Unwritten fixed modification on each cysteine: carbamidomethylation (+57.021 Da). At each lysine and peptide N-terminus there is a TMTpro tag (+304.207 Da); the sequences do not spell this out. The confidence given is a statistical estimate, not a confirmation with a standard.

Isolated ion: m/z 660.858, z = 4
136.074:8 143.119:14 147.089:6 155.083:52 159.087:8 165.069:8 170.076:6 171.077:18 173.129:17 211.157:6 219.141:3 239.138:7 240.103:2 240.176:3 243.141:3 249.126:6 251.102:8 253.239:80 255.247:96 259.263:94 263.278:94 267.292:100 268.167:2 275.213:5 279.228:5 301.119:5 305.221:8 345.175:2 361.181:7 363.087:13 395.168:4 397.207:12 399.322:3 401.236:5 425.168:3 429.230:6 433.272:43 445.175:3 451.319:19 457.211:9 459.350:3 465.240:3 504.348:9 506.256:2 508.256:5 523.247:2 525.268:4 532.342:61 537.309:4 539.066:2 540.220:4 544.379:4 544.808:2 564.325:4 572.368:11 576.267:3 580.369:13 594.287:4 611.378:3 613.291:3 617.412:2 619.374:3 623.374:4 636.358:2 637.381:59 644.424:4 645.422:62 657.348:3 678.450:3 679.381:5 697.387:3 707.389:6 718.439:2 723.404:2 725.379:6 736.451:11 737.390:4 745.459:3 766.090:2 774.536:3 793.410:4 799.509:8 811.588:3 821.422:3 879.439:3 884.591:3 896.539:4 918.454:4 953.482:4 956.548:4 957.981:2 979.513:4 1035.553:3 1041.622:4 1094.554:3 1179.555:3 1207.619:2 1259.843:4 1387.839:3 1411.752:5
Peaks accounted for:
* 268.167 = int(IPG)
* 397.207 = int(PGLE)
* 429.230 = int(SLLD)
* 433.272 = b1
* 451.319 = y1
* 504.348 = a2
* 525.268 = int(PGLEQ)
* 532.342 = b2
* 580.369 = y2
* 619.374 = y3-H2O
* 637.381 = y3
* 645.422 = b3
* 718.439 = y4-H2O
* 736.451 = y4
* 799.509 = b5
* 979.513 = y6-CH4SO
* 1041.622 = b7
Matches:
1. QVIPGLEQSLLDM(+15.99)CVGEK (prob. 99%)
Modifications: oxidation on M13 | Calculated mass: 2639.4160 Da | Bonds covered: 9 of 17 | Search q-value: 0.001 | Protein match: peptidylprolyl isomerase (Fkbp11, A0A9J7FAH4) | Precursor neutral mass: 2639.403 Da

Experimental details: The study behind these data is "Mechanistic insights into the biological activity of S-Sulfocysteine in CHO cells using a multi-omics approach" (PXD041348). The sample originates from Cricetulus griseus. Experimental condition: run type: fraction series; strain: CHO-K1 GS; material: cells; extract: tryptic peptides, high pH reversed-phase fraction; fraction: fraction 3. Proteolysis: trypsin. Measured on timsTOF Pro.